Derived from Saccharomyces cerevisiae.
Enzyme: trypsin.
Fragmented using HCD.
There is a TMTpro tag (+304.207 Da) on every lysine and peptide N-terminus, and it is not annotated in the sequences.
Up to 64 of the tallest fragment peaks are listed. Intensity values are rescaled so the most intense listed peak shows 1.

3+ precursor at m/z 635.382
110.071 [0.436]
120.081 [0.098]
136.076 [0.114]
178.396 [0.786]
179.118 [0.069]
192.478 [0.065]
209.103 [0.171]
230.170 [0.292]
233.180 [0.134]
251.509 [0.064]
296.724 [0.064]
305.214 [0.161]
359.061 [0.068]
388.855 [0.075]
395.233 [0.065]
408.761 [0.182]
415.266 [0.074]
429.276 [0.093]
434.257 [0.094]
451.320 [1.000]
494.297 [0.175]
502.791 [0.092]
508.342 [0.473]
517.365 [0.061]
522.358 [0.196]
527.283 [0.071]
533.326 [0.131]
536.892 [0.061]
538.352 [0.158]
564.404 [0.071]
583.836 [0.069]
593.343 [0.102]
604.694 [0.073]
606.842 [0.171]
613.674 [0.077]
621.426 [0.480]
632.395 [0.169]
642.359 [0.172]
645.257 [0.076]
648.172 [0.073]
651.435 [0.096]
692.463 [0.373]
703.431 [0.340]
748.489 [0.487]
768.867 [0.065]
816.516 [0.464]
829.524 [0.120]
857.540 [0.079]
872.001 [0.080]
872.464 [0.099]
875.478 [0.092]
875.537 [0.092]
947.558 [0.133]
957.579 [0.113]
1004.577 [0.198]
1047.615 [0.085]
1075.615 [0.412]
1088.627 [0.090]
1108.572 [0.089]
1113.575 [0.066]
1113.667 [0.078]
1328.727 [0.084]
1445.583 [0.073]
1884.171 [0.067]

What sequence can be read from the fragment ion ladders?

Since the precursor at m/z 635.382 has charge 3+, its neutral mass is 1903.124 Da.

Beginning at water plus a proton (19.018), read the y ions from the C-terminus:
y1 451.320: +432.302 = K(+304.21)
y2 508.342: +57.022 = G
y3 621.426: +113.084 = L/I
y4 692.463: +71.037 = A
y5 829.524: +137.061 = H
y ion 957.579: +128.055 = possibly Q, or A + G
y ion 1088.627: +131.048 = M
From the end of the y ladder to the whole peptide (MH+): 815.50 = residues not identified by this step

Here is the b series, read from the N-terminus and starting from a proton (1.007):
b1 434.257: +433.250 = E with the terminal +304.21
b2 533.326: +99.069 = V
b3 632.395: +99.069 = V
b4 703.431: +71.036 = A
b5 816.516: +113.085 = L/I
b6 947.558: +131.042 = M
b7 1004.577: +57.019 = G
b8 1075.615: +71.038 = A

EVVALMGAHALGK matches; calculated mass 1903.121 Da. The steps do not tell L from I, so the letters chosen there are not shown by the ladders.

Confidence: confident, 99%
Annotated peaks: imm. H = 110.071 | AH internal = 209.103 | whole tag = 305.214 | y5++ = 415.266 | b1+ = 434.257 | y1+ = 451.320 | y2+ = 508.342 | b2+ = 533.326 | b9++ = 606.842 | y3+ = 621.426 | b3+ = 632.395 | b10++ = 642.359 | y4+ = 692.463 | b4+ = 703.431 | b5+ = 816.516 | y5+ = 829.524 | b6+ = 947.558 | y7+ = 957.579 | b7+ = 1004.577 | a8+ = 1047.615 | b8+ = 1075.615 | y8+ = 1088.627